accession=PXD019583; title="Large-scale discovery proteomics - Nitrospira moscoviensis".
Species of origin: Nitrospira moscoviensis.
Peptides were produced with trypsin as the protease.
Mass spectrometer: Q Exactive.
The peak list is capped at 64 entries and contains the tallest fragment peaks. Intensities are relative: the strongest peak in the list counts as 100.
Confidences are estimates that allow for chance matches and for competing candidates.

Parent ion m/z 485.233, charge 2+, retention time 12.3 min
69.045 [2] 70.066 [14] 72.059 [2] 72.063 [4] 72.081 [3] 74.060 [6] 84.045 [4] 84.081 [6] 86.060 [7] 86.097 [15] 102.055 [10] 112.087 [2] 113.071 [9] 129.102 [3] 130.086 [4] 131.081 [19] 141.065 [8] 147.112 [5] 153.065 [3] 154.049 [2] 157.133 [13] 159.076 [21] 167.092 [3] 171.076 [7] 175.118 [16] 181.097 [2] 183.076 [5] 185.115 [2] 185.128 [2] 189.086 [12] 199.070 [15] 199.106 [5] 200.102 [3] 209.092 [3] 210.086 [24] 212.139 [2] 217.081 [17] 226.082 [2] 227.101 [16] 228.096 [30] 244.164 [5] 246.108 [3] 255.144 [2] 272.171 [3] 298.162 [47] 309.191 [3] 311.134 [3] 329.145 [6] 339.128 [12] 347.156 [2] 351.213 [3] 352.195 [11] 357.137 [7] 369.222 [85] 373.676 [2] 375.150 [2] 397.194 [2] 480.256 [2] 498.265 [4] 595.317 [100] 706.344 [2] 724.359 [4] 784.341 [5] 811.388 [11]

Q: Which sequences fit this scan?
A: GTSEPEPPR (0.99)

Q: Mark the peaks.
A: 70.07 [imm. P], 74.06 [imm. T], 84.05 [imm. E-H2O], 102.06 [imm. E], 112.09 [imm. R-NH3], 131.08 [a2], 141.07 [b2-H2O], 159.08 [b2], 171.08 [internal-TS-H2O], 175.12 [y1], 189.09 [internal-TS], 199.07 [internal-SE-H2O], 199.11 [internal-EP-CO], 209.09 [internal-EP-H2O], 217.08 [internal-SE], 227.10 [internal-EP], 228.10 [b3-H2O], 246.11 [b3], 255.14 [y2-NH3], 272.17 [y2], 298.16 [y5++], 347.16 [a4], 351.21 [y3-H2O], 352.20 [y3-NH3], 357.14 [b4-H2O], 369.22 [y3], 375.15 [b4], 397.19 [y7-H2O++], 480.26 [y4-H2O], 498.27 [y4], 595.32 [y5], 706.34 [y6-H2O], 724.36 [y6], 811.39 [y7]

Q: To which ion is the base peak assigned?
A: Ion y5 is the peak at m/z 595.317: the last 5 residues (PEPPR), charge 1+.

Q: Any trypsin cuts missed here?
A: Missed cleavages: none.

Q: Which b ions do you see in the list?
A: b2, b3 and b4.

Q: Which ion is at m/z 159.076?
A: That's b2 at m/z 159.076, in other words the first 2 residues (GT), charge 1+.